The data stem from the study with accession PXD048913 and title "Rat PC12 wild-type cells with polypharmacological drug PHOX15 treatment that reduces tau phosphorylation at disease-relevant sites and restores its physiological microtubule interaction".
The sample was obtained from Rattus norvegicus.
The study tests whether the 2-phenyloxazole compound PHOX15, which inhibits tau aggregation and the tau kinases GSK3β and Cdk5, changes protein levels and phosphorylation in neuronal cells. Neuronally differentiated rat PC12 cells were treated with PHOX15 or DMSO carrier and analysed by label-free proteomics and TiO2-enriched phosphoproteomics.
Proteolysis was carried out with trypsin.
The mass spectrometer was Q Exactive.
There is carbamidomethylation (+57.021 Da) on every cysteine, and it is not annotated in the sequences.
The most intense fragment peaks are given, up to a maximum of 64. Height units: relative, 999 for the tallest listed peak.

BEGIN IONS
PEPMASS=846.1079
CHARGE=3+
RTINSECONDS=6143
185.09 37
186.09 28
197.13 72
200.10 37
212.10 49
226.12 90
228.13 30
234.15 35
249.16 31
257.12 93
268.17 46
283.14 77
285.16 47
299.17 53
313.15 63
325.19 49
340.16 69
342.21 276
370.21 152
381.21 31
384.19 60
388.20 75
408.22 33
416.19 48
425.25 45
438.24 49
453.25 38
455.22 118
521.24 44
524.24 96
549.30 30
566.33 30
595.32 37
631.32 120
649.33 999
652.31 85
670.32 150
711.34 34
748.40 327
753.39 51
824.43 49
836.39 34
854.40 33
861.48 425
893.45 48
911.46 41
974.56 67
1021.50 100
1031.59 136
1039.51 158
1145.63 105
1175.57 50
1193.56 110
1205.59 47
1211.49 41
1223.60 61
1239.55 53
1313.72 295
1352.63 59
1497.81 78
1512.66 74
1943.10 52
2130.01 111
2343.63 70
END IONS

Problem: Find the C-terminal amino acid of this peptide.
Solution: K, lysine.

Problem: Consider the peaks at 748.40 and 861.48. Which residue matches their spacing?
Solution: Difference 113.08, in line with leucine or isoleucine (L/I) (residue mass 113.08).

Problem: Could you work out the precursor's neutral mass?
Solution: From (m/z − 1.00728) × 3 we get 2535.302 Da.

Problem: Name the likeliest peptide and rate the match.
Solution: AGAGLPQSAASQPSPANGILVPNGFSK (almost certain)

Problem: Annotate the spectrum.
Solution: 185.09 = int. PS, 186.09 = int. AN, 197.13 = int. VP, 200.10 = b3, 212.10 = int. PN, 226.12 = int. PQ, 234.15 = y2, 257.12 = b4, 268.17 = int. GLP, 283.14 = int. PAN, 285.16 = int. NGI, 299.17 = int. GAGL, 313.15 = int. PQS, 340.16 = int. PANG, 342.21 = a5, 370.21 = b5, 381.21 = y3, 384.19 = int. PQSA, 416.19 = int. PNGF, 438.24 = y4, 455.22 = int. PQSAA, 524.24 = int. PSPANG, 566.33 = int. PANGIL, 595.32 = b7, 631.32 = y6-18, 649.33 = y6, 748.40 = y7, 753.39 = b9, 824.43 = b10, 861.48 = y8, 893.45 = b11-18, 911.46 = b11, 974.56 = y9, 1021.50 = b12-18, 1031.59 = y10, 1039.51 = b12, 1145.63 = y11, 1205.59 = b14-18, 1223.60 = b14, 1313.72 = y13, 1497.81 = y15

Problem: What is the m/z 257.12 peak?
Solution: m/z 257.12 corresponds to b4, i.e. the first 4 residues (AGAG), charge 1+.

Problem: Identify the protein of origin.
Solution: Interferon regulatory factor 2 binding protein 2 (Irf2bp2, A0A8I5ZR43), residues 132 to 158.

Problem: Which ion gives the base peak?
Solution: m/z 649.33 is due to y6, that is, the last 6 residues (PNGFSK), charge 1+.

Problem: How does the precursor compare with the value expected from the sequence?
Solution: That is an error of -2.5 ppm, since the calculated m/z is 846.1100.